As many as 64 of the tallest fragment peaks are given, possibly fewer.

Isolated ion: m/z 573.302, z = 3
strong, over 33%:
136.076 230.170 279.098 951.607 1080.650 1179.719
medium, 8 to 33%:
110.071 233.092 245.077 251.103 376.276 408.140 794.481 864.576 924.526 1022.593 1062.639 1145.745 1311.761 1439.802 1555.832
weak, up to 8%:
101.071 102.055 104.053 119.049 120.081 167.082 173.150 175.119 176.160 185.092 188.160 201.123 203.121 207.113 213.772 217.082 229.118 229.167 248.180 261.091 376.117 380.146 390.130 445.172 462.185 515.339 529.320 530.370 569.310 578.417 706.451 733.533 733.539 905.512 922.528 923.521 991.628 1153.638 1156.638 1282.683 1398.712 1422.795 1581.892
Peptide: YDEMVESMK(tmt)K(tmt) (confidence 0.99)
Mods: a TMT 6/10/11-plex tag on K9 and a TMT 6/10/11-plex tag on K10; Elemental formula: C69[13C]8H126N14[15N]2O23S2; Backbone bonds with an ion: 8 of 9; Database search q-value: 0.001; Source protein: 14-3-3 protein epsilon (YWHAE, P62258); Taxon: Homo sapiens
Annotated peaks: 376.276 y1 | 733.533 y2 | 864.576 y3 | 951.607 y4 | 1080.650 y5 | 1179.719 y6 | 1439.802 y8 | 279.098 b2 | 408.140 b3 | 1062.639 y5-H2O | 261.091 b2-H2O | 390.130 b3-H2O | 251.103 a2 | 380.146 a3 | 201.123 internal VE-CO | 217.082 internal ES | 229.118 internal VE | 245.077 internal DE | 376.117 internal DEM | 102.055 immonium E | 104.053 immonium M | 136.076 immonium Y | 230.170 tag ion

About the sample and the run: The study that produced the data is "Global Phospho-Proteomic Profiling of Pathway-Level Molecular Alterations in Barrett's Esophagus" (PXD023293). The sample was prepared from Homo sapiens. The sample: material: esophageal biopsy; multiplexed: Barrett's esophagus, paired adjacent normal and non-Barrett's control biopsies. Digestion protease: trypsin. Which instrument? Q Exactive HF-X. Where isotope peaks gave a fragment's charge, it was converted to its singly charged m/z.